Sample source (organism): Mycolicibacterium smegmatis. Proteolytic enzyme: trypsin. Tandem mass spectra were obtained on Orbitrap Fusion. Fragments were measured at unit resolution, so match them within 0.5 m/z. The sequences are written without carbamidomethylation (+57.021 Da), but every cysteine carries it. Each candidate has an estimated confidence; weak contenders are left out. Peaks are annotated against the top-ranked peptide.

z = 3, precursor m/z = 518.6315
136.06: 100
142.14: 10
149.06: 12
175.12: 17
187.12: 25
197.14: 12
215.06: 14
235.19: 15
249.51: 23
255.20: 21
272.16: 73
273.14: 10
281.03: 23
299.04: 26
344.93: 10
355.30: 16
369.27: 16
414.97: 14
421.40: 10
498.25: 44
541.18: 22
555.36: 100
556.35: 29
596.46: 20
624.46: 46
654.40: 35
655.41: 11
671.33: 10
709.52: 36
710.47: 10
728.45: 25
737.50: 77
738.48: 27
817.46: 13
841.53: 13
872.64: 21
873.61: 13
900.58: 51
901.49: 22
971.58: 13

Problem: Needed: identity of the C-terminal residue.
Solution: That is arginine (R).

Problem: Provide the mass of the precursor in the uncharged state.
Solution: Evaluating 3 × (m/z − 1.00728) gives 1552.873 Da.

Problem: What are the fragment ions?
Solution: 136.06 = imm. Y, 175.12 = y1, 255.20 = y2-17, 272.16 = y2, 369.27 = b3 or b7^2, 498.25 = y4, 555.36 = y5, 556.35 = y5 13C, 596.46 = a6, 624.46 = b6, 654.40 = y6, 655.41 = y6 13C, 671.33 = y12^2, 737.50 = b7, 738.48 = b7 13C, 817.46 = y7, 900.58 = b8, 901.49 = b8 13C

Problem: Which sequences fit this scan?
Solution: LVRPSAIYVGPEPR
Match probability: 0.99

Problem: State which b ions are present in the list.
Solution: b6, b7 and b8.

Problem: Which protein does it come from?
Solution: citrate synthase (unknown stereospecificity) (MSMEG_5676, A0R421), residues 345 to 358.

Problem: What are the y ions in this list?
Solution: y1, y2, y4, y5, y6, y7 and y12.

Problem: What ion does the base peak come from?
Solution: The identity of the m/z 555.36 peak is y5: the last 5 residues (GPEPR), charge 1+.